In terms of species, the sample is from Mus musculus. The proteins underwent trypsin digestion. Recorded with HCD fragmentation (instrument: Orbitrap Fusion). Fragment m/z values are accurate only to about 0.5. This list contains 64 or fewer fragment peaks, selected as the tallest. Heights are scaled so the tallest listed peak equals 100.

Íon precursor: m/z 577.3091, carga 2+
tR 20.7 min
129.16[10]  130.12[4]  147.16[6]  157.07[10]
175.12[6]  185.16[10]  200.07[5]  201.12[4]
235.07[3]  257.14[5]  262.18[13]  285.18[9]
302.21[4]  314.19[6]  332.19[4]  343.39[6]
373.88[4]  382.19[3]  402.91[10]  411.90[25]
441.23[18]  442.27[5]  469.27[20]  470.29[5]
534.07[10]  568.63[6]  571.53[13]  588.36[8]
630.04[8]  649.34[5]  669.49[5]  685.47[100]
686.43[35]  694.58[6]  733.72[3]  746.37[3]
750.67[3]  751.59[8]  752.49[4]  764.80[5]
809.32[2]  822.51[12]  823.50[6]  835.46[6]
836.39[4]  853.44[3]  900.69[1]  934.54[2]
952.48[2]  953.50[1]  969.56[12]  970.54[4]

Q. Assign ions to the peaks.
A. 157.07 a2+ or y1-H2O+ | 175.12 y1+ | 185.16 b2+ | 262.18 y2+ | 302.21 y3-NH3+ | 314.19 b3-H2O+ | 332.19 b3+ | 343.39 y7++ | 402.91 y8-H2O++ | 411.90 y8++ | 441.23 a4+ | 469.27 b4+ | 470.29 b4+ iso1 | 534.07 y10++ | 588.36 y6+ | 685.47 y7+ | 686.43 y7+ iso1 | 822.51 y8+ | 823.50 y8+ iso1 | 835.46 b8+ | 952.48 y9-NH3+ | 953.50 y9-NH3+ iso1 | 969.56 y9+ | 970.54 y9+ iso1

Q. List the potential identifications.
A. SPFHPGVLGSR
Chance of being right: 99%
Competing matches: nothing close

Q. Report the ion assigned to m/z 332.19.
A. Ion b3+ is the peak at m/z 332.19: the first 3 residues (SPF), charge 1+.